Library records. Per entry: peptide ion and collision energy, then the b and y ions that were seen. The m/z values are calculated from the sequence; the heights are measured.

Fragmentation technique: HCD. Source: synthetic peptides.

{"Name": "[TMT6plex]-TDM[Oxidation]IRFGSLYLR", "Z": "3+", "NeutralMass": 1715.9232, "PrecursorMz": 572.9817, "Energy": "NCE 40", "mass_to_charge": [175.119, 288.203, 331.218, 428.240, 431.736, 446.245, 451.266, 505.271, 506.290, 533.781, 562.832, 564.350, 577.297, 593.280, 633.839, 636.350, 651.382, 693.864, 706.364, 708.404, 715.371, 855.472], "int": [100.0, 11.0, 12.0, 2.0, 3.0, 94.0, 11.0, 3.0, 6.0, 5.0, 16.0, 11.0, 11.0, 16.0, 12.0, 5.0, 12.0, 3.0, 2.0, 45.0, 8.0, 43.0], "label": ["y1+", "y2+", "b1+", "y7++", "b5++", "b2+", "y3+", "b6++", "y8++", "b7++", "y9++", "y4+", "b8++", "b3+", "b9++", "y10++", "y5+", "y11++", "b4+", "y6+", "b10++", "y7+"]}

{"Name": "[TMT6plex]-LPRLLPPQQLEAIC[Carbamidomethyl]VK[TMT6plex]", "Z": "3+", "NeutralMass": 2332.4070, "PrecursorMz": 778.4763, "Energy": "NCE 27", "mass_to_charge": [298.708, 318.191, 343.254, 355.250, 374.733, 376.276, 411.792, 460.318, 475.344, 508.845, 572.874, 596.408, 635.375, 636.903, 693.445, 707.900, 709.492, 748.459, 756.426, 757.966, 793.485, 819.496, 822.576, 850.027, 930.042, 948.539, 979.577, 996.087, 1061.623, 1144.740, 1189.681, 1272.799, 1317.740, 1385.883, 1414.793, 1511.845, 1514.926, 1585.963, 1699.047], "int": [5.0, 6.0, 22.0, 3.0, 3.0, 57.0, 10.0, 16.0, 31.0, 10.0, 30.0, 3.0, 92.0, 76.0, 48.0, 1.0, 4.0, 44.0, 37.0, 100.0, 77.0, 53.0, 31.0, 28.0, 13.0, 46.0, 10.0, 31.0, 22.0, 14.0, 9.0, 8.0, 3.0, 4.0, 4.0, 5.0, 5.0, 4.0, 2.0], "label": ["b3++", "y3++", "b1+", "b4++", "y4++", "y1+", "b5++", "b6++", "y2+", "b7++", "b8++", "b3+", "y3+", "b9++", "b10++", "y10++", "b4+", "y4+", "y11++", "b11++", "b12++", "y5+", "b5+", "b13++", "b14++", "y6+", "b15++", "y15++", "y7+", "b8+", "y8+", "b9+", "y9+", "b10+", "y10+", "y11+", "b11+", "b12+", "b13+"]}

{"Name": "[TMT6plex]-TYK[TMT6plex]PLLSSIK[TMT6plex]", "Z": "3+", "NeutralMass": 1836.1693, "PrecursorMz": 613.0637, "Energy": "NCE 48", "mass_to_charge": [331.218, 376.276, 426.273, 474.800, 489.360, 494.281, 531.342, 576.392, 587.884, 631.400, 663.424, 672.455, 674.916, 731.458, 776.508, 851.539, 889.592, 948.592, 986.645, 1061.676, 1174.760], "int": [85.0, 100.0, 48.0, 9.0, 21.0, 43.0, 26.0, 23.0, 9.0, 10.0, 35.0, 2.0, 2.0, 2.0, 16.0, 8.0, 5.0, 1.0, 20.0, 3.0, 1.0], "label": ["b1+", "y1+", "b3++", "b4++", "y2+", "b2+", "b5++", "y3+", "b6++", "b7++", "y4+", "y8++", "b8++", "b9++", "y5+", "b3+", "y6+", "b4+", "y7+", "b5+", "b6+"]}

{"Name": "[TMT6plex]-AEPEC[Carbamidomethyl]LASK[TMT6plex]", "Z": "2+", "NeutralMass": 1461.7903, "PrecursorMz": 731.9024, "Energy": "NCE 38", "mass_to_charge": [301.207, 376.276, 430.250, 463.308, 534.345, 647.429, 656.345, 807.460, 816.376, 929.460, 936.502, 1000.497, 1033.555, 1087.529, 1162.598], "int": [42.0, 63.0, 100.0, 35.0, 30.0, 15.0, 13.0, 24.0, 14.0, 9.0, 7.0, 9.0, 52.0, 6.0, 8.0], "label": ["b1+", "y1+", "b2+", "y2+", "y3+", "y4+", "b4+", "y5+", "b5+", "b6+", "y6+", "b7+", "y7+", "b8+", "y8+"]}

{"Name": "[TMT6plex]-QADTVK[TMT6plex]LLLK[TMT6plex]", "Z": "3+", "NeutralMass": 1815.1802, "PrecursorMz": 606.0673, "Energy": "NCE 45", "mass_to_charge": [358.229, 376.276, 429.266, 489.360, 536.897, 544.293, 551.337, 586.431, 602.444, 607.879, 636.955, 645.341, 664.421, 694.468, 715.528, 720.963, 729.987, 744.409, 1072.786, 1101.667, 1214.751], "int": [66.0, 72.0, 23.0, 56.0, 6.0, 100.0, 48.0, 5.0, 45.0, 27.0, 17.0, 49.0, 16.0, 3.0, 32.0, 4.0, 9.0, 47.0, 7.0, 4.0, 3.0], "label": ["b1+", "y1+", "b2+", "y2+", "y5++", "b3+", "b6++", "y6++", "y3+", "b7++", "y7++", "b4+", "b8++", "y8++", "y4+", "b9++", "y9++", "b5+", "y5+", "b6+", "b7+"]}

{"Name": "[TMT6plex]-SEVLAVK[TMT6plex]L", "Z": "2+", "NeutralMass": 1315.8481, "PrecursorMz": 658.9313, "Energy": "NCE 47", "mass_to_charge": [317.202, 446.245, 489.360, 545.313, 588.428, 658.397, 729.434, 772.549, 828.503, 871.618], "int": [26.0, 100.0, 23.0, 62.0, 10.0, 48.0, 36.0, 5.0, 6.0, 1.0], "label": ["b1+", "b2+", "y2+", "b3+", "y3+", "b4+", "b5+", "y5+", "b6+", "y6+"]}

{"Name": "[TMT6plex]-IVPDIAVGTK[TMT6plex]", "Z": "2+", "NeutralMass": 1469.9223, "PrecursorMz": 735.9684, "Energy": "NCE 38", "mass_to_charge": [343.254, 376.276, 442.323, 477.323, 515.311, 534.345, 564.845, 633.413, 654.402, 704.450, 767.486, 817.534, 838.524, 932.561, 937.592, 994.613, 1029.614, 1128.683], "int": [100.0, 17.0, 79.0, 9.0, 1.0, 36.0, 1.0, 17.0, 22.0, 15.0, 5.0, 15.0, 8.0, 3.0, 4.0, 1.0, 40.0, 9.0], "label": ["b1+", "y1+", "b2+", "y2+", "y8++", "y3+", "y9++", "y4+", "b4+", "y5+", "b5+", "y6+", "b6+", "y7+", "b7+", "b8+", "y8+", "y9+"]}

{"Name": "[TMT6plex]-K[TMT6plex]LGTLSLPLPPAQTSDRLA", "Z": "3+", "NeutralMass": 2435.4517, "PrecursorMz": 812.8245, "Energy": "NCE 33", "mass_to_charge": [359.240, 379.270, 429.794, 479.751, 486.336, 528.278, 529.852, 586.394, 633.346, 634.921, 662.347, 689.888, 691.463, 700.512, 739.989, 790.405, 858.581, 861.442, 958.495, 971.665, 1055.548, 1058.697, 1168.632, 1171.781, 1265.685, 1268.834, 1378.769, 1381.918, 1465.801], "int": [8.0, 1.0, 5.0, 5.0, 14.0, 100.0, 62.0, 93.0, 3.0, 12.0, 2.0, 1.0, 40.0, 1.0, 1.0, 2.0, 2.0, 3.0, 17.0, 2.0, 45.0, 9.0, 4.0, 13.0, 31.0, 1.0, 1.0, 7.0, 2.0], "label": ["y3+", "b3++", "b4++", "y9++", "b5++", "y10++", "b6++", "b7++", "y12++", "b8++", "y6+", "y13++", "b9++", "b2+", "b10++", "y7+", "b4+", "y8+", "y9+", "b5+", "y10+", "b6+", "y11+", "b7+", "y12+", "b8+", "y13+", "b9+", "y14+"]}

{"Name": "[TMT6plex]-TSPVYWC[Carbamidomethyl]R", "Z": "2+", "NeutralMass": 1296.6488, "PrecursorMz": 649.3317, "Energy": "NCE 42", "mass_to_charge": [175.119, 331.218, 335.150, 418.250, 440.710, 515.303, 521.229, 614.371, 684.292, 777.434, 783.361, 880.413, 963.514, 967.445], "int": [100.0, 60.0, 25.0, 82.0, 1.0, 7.0, 15.0, 80.0, 14.0, 38.0, 5.0, 21.0, 3.0, 14.0], "label": ["y1+", "b1+", "y2+", "b2+", "y6++", "b3+", "y3+", "b4+", "y4+", "b5+", "y5+", "y6+", "b6+", "y7+"]}

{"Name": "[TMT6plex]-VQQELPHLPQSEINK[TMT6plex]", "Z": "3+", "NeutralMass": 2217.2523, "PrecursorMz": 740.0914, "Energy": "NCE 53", "mass_to_charge": [329.239, 376.276, 457.297, 490.319, 585.356, 603.403, 714.398, 732.445, 819.477, 827.482, 1044.589], "int": [47.0, 15.0, 58.0, 18.0, 57.0, 7.0, 100.0, 2.0, 4.0, 22.0, 1.0], "label": ["b1+", "y1+", "b2+", "y2+", "b3+", "y3+", "b4+", "y4+", "y5+", "b5+", "y7+"]}

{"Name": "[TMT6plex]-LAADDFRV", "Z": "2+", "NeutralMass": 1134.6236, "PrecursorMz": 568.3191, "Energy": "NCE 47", "mass_to_charge": [118.086, 274.187, 343.254, 414.291, 421.256, 485.328, 536.283, 600.355, 651.310, 715.382, 722.347, 793.384], "int": [3.0, 11.0, 63.0, 51.0, 100.0, 23.0, 13.0, 43.0, 1.0, 64.0, 2.0, 3.0], "label": ["y1+", "y2+", "b1+", "b2+", "y3+", "b3+", "y4+", "b4+", "y5+", "b5+", "y6+", "y7+"]}

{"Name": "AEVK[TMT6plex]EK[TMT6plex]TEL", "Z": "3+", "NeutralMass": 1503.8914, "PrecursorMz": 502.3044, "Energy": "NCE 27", "mass_to_charge": [132.102, 201.087, 261.145, 300.155, 329.210, 362.192, 572.361, 603.379, 622.884, 652.913, 657.413, 687.406, 719.450, 848.493], "int": [11.0, 73.0, 13.0, 9.0, 17.0, 10.0, 100.0, 54.0, 40.0, 51.0, 8.0, 21.0, 11.0, 15.0], "label": ["y1+", "b2+", "y2+", "b3+", "b4++", "y3+", "b6++", "y6++", "b7++", "y7++", "b4+", "b8++", "y4+", "y5+"]}